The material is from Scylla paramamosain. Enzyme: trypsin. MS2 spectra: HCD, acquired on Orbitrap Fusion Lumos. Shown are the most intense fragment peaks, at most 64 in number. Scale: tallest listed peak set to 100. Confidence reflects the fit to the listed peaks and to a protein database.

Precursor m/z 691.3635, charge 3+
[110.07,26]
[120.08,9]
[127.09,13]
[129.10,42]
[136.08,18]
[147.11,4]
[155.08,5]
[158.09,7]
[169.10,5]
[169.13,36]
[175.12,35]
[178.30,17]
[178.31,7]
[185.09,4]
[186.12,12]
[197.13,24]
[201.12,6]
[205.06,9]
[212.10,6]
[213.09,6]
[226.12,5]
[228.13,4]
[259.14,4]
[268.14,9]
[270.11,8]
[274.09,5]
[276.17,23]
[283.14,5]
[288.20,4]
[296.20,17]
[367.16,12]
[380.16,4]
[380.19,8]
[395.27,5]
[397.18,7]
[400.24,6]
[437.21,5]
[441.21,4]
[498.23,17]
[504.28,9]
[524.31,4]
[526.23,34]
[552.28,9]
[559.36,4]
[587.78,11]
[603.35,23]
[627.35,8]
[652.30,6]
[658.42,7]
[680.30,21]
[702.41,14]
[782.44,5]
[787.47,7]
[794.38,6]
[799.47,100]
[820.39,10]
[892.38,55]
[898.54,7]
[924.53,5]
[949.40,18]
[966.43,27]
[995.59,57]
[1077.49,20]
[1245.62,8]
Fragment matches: 175.12 is y1 +R, 276.17 is y2 +T, 504.28 is y4 +VE, 603.35 is y5 +V, 702.41 is y6 +V, 799.47 is y7 +P, 400.24 is y7 2+, 898.54 is y8 +V, 995.59 is y9 +P, 268.14 is b2 +[Gln->pyro-Glu]-QR, 397.18 is b3 +E, 526.23 is b4 +E, 680.30 is b6 +PG, 892.38 is b8 +PD, 949.40 is b9 +G, 1077.49 is b10 +K, 587.78 is b11 2+ +P, 158.09 is y1-NH3, 259.14 is y2-NH3, 782.44 is y7-NH3, 380.16 is b3-NH3, 498.23 is a4, 652.30 is a6, 127.09 is internal PG-CO, 155.08 is internal PG, 169.13 is internal PV-CO, 185.09 is internal PD-CO, 186.12 is internal GK, 197.13 is internal PV, 213.09 is internal PD, 270.11 is internal GPD, 296.20 is internal VPV, 367.16 is internal PGPD, 395.27 is internal VPVV, 524.31 is internal PVVVE, 552.28 is internal PGPDGK
Top candidate: [Gln->pyro-Glu]-QREEPGPDGKPVPVVVETR
How sure: 99%
Other contenders: -
Chemical formula: C90H146N26O30 | Calculated mass: 2071.0698 Da | Error: -0.6 ppm | Share of listed intensity explained: 70% | Backbone bonds with an ion: 14 of 18 | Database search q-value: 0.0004 | From protein: Calponin-homology (CH) domain-containing protein (O3P69_019218, A0AAW0SWZ8) | Neutral mass: 2071.069 Da | Order taken from the database: Q1-R2, P5-G6, P7-D8, V16-E17